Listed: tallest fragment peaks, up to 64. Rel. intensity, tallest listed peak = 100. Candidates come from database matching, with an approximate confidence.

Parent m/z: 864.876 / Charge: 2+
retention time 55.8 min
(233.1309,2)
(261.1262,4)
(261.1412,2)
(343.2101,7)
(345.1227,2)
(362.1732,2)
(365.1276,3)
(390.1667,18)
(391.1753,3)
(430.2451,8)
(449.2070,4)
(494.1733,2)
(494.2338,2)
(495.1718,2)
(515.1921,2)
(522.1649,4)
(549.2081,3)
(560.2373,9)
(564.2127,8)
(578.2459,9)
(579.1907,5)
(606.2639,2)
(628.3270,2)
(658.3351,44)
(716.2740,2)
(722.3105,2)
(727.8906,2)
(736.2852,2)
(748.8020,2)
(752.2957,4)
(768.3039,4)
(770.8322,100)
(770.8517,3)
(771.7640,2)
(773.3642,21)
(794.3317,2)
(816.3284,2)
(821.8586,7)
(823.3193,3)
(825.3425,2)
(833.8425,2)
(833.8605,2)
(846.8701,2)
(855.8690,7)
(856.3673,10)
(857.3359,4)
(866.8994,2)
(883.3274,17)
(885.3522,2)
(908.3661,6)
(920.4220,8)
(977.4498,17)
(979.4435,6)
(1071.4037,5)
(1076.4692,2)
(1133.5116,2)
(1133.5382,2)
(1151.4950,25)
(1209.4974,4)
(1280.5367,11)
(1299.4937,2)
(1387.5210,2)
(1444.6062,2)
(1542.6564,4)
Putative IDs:
1) STPYEC[Propionamide]GFDPMSPAR (99%)
PTMs: propionamide on C6; Formula: C74H109N19O25S2; Calculated mass: 1727.7283 Da; Backbone bonds with an ion: 10 of 14; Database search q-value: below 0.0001; Source protein: NADH-ubiquinone oxidoreductase chain 3 (MT-ND3, P03897); Residues: 34-48; Protein's organism: Homo sapiens; Neutral mass: 1727.737 Da; Stretches of unproven order: S1-T2, P10-M11, P13-R15
Peak annotations:
  343.21 y(3)
  362.17 internal TPY
  390.17 internal PYE
  430.25 y(4)
  449.21 b(4)
  494.17 internal C[Propionamide]GFD
  560.24 b(5)-H2O
  564.21 internal PYEC[Propionamide]
  578.25 b(5)
  658.34 y(6)
  722.31 y(12)²⁺
  752.30 b(6)
  768.30 internal PYEC[Propionamide]GF
  770.83 y(13)²⁺
  773.36 y(7)
  855.87 precursor-H2O²⁺
  856.37 precursor-NH3²⁺
  920.42 y(8)
  977.45 y(9)
  1071.40 b(9)
  1151.50 y(10)
  1280.54 y(11)
  1299.49 b(11)

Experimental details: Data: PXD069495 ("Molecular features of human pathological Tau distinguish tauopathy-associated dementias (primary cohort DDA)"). Sample from Homo sapiens. Sample conditions: material: cerebral cortex; clinical group: chronic traumatic encephalopathy; extract: sarkosyl-insoluble fraction. Protease used: trypsin. Note that the instrument was timsTOF Pro.